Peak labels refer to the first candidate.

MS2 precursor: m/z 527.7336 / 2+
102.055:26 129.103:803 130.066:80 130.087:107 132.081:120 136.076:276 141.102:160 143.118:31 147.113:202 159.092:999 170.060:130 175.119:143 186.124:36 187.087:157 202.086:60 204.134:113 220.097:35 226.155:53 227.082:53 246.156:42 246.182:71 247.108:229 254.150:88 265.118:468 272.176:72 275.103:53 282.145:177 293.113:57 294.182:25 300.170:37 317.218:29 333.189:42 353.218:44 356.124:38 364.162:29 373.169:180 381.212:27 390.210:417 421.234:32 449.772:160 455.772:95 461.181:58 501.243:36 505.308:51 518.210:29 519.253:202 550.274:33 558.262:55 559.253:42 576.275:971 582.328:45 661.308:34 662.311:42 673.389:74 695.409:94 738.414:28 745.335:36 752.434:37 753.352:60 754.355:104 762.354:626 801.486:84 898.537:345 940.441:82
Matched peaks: {"a1": 102.06, "imm. Y": 136.08, "imm. W": 159.09, "y1": 175.12, "y2": 246.16, "a2": 265.12, "b2-H2O": 275.10, "b2": 293.11, "y3": 333.19, "y7-NH3(2+)": 373.17, "y4": 390.21, "b3-H2O": 461.18, "y5-H2O": 501.24, "y5": 519.25, "y6-H2O": 558.26, "y6-NH3": 559.25, "y6": 576.28, "y7": 762.35}
Best match: EYWGEGSAR - firm, 99%
Precursor mass error: +1.0 ppm
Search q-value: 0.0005
Protein match: Inositol-5'-monophosphate dehydrogenase (IMP dehydrogenase) (IMPDH) (IMPD) (guaB, Q185K9)
Protein positions: 404-412
Neutral mass: 1053.453 Da
Stretches of unproven order: E1-Y2

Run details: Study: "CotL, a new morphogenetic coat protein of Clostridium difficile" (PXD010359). Species: Clostridioides difficile 630. Sample conditions: strain: 630; material: spores; extract: total spore proteins, urea 8 M. Proteolysis was carried out with trypsin. The measurements used Q Exactive HF as the mass spectrometer and HCD for fragmentation.